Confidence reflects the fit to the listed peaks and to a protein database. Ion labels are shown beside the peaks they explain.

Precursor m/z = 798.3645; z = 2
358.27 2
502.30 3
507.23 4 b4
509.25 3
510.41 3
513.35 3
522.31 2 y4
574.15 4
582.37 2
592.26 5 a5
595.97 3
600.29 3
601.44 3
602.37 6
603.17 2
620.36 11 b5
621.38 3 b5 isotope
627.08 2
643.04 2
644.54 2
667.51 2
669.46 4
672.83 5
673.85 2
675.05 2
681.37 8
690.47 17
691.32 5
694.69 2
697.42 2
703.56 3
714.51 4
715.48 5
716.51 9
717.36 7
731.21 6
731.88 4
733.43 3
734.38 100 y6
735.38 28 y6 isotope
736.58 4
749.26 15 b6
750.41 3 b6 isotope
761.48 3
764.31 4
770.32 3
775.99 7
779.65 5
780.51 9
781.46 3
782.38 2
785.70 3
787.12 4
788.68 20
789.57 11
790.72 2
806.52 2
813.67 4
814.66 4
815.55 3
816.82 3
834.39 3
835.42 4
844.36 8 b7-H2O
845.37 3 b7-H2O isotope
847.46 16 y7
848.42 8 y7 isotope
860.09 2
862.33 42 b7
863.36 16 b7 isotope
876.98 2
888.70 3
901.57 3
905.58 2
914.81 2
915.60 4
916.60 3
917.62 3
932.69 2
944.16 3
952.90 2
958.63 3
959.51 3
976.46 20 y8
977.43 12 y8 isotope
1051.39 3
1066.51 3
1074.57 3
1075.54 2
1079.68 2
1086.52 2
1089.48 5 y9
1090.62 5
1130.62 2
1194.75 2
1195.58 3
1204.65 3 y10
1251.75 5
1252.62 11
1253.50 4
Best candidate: FDEDIEIPDNFNK
Confidence: 99%
Modified residues: none
Share of listed intensity explained: 48%
Backbone bonds with an ion: 6 of 12
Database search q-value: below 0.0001
Measured neutral mass: 1594.714 Da

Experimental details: Species in the dataset: Bathymodiolus thermophilus and Bathymodiolus azoricus. Recorded for this sample: material: gill tissue. Proteolysis: trypsin. Fragment m/z values are accurate only to about 0.5.